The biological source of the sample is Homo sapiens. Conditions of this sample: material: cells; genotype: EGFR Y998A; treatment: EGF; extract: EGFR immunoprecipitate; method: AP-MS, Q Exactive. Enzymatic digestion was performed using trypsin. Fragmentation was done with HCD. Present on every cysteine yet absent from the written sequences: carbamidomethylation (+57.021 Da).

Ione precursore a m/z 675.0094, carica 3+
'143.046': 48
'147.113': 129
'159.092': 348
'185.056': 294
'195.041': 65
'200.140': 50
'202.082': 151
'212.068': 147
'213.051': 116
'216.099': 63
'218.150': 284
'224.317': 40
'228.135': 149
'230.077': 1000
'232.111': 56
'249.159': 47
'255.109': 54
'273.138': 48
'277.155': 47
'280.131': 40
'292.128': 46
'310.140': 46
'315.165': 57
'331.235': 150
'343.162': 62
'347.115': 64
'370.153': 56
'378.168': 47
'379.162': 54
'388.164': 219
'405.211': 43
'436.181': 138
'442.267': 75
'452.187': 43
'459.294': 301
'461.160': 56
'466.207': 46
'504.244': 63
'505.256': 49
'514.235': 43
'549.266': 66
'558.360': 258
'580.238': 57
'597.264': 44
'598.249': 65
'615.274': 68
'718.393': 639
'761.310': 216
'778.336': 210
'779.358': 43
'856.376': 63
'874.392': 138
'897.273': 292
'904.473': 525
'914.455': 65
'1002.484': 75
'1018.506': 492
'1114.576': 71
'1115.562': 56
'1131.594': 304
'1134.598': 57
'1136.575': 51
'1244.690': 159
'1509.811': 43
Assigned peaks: 230.077 is b2, 718.393 is y6, 904.473 is y7, 1018.506 is y8, 159.092 is immonium W, 1131.594 is y9, 459.294 is y4, 218.150 is y2, 558.360 is y5, 388.164 is int CVQ, 761.310 is b7-NH3, 778.336 is b7, 1244.690 is y10, 202.082 is a2, 331.235 is y3, 228.135 is int NI, 212.068 is b2-H2O, 436.181 is int GSQY, 874.392 is b8-NH3, 147.113 is y1, 213.051 is b2-NH3, 442.267 is y4-NH3, 1114.576 is y9-NH3, 615.274 is b6, 598.249 is b6-NH3, 347.115 is int WC, 216.099 is int SQ, 343.162 is b3, 315.165 is a3, 461.160 is int NWC, 379.162 is int SQY, 200.140 is y2-H2O, 249.159 is int YL-CO, 277.155 is int YL, 292.128 is int QY, 597.264 is b6-H2O, 405.211 is int QYL
Match: DNIGSQYLLNWCVQIAK picked at isotope +1, probable
Calculated mass: 2021.0040 Da | Intensity explained: 79% | Organism: Homo sapiens | Observed mass: 2022.006 Da (M+1 peak)